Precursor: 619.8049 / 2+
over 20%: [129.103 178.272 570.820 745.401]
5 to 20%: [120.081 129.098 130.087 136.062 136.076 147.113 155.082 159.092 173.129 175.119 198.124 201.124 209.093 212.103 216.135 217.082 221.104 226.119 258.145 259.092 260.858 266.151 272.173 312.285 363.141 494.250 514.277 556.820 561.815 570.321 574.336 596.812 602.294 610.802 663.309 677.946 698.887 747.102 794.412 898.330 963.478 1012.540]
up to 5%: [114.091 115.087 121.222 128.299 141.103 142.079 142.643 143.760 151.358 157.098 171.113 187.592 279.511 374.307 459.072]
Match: no peptide assigned

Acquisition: The study's record names Saccharomyces cerevisiae and Homo sapiens. Recorded for this sample: extract: phosphopeptides (Fe(III)-IMAC enrichment). Acquisition was done on Orbitrap Fusion Lumos.